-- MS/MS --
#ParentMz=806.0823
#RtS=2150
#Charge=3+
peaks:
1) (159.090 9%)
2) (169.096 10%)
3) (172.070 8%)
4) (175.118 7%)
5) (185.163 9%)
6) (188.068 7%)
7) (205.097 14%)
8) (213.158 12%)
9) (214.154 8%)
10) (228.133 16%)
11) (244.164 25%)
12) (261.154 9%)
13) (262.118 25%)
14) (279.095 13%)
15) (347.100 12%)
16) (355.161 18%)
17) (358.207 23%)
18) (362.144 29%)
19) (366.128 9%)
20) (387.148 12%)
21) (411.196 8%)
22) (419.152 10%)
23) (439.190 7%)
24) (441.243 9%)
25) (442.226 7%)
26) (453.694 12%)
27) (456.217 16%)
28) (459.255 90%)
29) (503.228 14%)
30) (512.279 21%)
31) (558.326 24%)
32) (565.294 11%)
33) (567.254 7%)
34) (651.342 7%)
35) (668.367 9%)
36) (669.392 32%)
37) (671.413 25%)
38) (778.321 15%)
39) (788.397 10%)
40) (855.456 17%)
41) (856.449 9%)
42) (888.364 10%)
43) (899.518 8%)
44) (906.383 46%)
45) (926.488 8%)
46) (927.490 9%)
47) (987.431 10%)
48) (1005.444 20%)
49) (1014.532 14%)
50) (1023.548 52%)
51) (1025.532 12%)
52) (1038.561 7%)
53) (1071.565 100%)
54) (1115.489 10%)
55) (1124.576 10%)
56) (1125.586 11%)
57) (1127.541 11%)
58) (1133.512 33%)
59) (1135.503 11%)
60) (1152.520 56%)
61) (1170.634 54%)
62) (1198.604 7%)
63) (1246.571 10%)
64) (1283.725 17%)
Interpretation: LTTEM[+15.9949]GEQVQIVGDDLLVTNPK
Confidence: 99%
Lower-ranked matches: -
Calculated monoisotopic mass: 2415.2203 Da | Mass error: +2.0 ppm | Share of listed intensity explained: 51% | Cleavages seen: 13 of 21
Fragment ions: 185.16: internal-IV-28; 213.16: internal-IV; 228.13: internal-QV; 244.16: y2; 358.21: y3; 387.15: internal-VGDD; 441.24: y4-18; 442.23: y4-17; 459.26: y4; 558.33: y5; 671.41: y6; 778.32: b7; 888.36: b8-18; 899.52: y8; 906.38: b8; 987.43: b9-18; 1005.44: b9; 1014.53: y9; 1071.57: y10; 1115.49: b10-18; 1133.51: b10; 1170.63: y11; 1283.73: y12

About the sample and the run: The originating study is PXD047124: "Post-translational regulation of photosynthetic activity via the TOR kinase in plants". This sample is of Nicotiana benthamiana origin. Recorded for this sample: material: leaf; treatment: biotin labelling; time: 30 min; extract: streptavidin enrichment of biotinylated proteins. Cleavage enzyme: trypsin. Run on Q Exactive, fragmented with HCD.